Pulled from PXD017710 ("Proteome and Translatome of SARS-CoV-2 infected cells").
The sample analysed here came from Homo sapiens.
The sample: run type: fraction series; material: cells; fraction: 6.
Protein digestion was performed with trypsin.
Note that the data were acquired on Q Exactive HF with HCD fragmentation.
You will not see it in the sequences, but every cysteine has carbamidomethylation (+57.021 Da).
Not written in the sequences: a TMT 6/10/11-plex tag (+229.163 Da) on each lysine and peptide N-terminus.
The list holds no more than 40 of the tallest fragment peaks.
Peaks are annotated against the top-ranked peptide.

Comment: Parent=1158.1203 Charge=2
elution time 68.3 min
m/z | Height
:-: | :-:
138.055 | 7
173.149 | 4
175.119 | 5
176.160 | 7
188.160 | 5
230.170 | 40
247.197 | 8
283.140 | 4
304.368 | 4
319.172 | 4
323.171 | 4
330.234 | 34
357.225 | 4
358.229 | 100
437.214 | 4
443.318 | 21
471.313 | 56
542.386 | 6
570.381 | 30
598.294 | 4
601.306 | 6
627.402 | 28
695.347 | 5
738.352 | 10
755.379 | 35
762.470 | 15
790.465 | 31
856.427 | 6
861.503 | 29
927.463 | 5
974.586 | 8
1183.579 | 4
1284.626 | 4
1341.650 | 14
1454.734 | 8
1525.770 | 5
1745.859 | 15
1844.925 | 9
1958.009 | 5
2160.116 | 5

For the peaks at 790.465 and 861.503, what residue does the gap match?
A residue mass of 71.037, that of alanine (A), matches the observed gap of 71.038.

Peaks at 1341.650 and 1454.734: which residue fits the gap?
A difference of 113.084 is observed; it matches leucine or isoleucine (L/I), residue mass 113.084.

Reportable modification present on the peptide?
No reportable modification.

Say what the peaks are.
175.119: y1 +R | 319.172: y3 +SG | 601.306: y6 +PAN | 755.379: y8 +PG | 856.427: y9 +T | 927.463: y10 +A | 1183.579: y12 +QQ | 1284.626: y13 +T | 1341.650: y14 +G | 1454.734: y15 +I | 1525.770: y16 +A | 1745.859: y18 +GY | 1844.925: y19 +V | 1958.009: y20 +I | 358.229: b1 +Q | 471.313: b2 +I | 570.381: b3 +V | 627.402: b4 +G | 790.465: b5 +Y | 861.503: b6 +A | 974.586: b7 +I | 738.352: y8-NH3 | 330.234: a1 | 443.318: a2 | 542.386: a3 | 762.470: a5 | 283.140: int PAN | 323.171: int PGPA | 437.214: int PGPAN | 230.170: tag ion

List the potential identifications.
1. QIVGYAIGTQQATPGPANSGR (confidence 0.99)

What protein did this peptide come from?
Cell adhesion molecule CEACAM1 (CEACAM1, P13688), residues 78 to 98.

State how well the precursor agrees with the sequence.
We calculate m/z 1158.1189, so the error is +1.2 ppm.

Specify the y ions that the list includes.
y1, y3, y6, y8, y9, y10, y12, y13, y14, y15, y16, y18, y19 and y20.